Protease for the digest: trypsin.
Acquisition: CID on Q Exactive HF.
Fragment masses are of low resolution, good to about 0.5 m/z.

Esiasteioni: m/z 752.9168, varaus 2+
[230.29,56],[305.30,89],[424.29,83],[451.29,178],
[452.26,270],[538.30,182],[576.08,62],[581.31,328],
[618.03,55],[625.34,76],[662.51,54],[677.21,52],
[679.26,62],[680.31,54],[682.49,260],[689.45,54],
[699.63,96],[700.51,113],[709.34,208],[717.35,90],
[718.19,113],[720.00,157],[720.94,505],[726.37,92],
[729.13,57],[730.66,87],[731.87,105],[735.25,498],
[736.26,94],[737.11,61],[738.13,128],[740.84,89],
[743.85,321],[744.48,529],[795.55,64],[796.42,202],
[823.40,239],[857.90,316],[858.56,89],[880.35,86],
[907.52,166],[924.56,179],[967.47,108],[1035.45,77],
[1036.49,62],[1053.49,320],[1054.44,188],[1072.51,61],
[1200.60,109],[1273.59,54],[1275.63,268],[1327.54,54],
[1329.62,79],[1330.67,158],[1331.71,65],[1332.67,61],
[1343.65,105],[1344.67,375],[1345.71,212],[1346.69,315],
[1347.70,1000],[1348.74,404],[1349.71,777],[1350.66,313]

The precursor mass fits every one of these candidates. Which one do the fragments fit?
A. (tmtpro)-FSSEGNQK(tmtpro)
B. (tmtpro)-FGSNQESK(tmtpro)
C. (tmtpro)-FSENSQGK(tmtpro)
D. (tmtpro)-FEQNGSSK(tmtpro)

Best fit: D

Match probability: 99%
Identified fragments: 451.29 y1 | 538.30 y2 | 625.34 y3 | 682.49 y4 | 796.42 y5 | 924.56 y6 | 1053.49 y7 | 452.26 b1 | 581.31 b2 | 709.34 b3 | 823.40 b4 | 880.35 b5 | 967.47 b6 | 907.52 y6-NH3 | 1035.45 y7-H2O | 424.29 a1 | 743.85 prec-H2O^2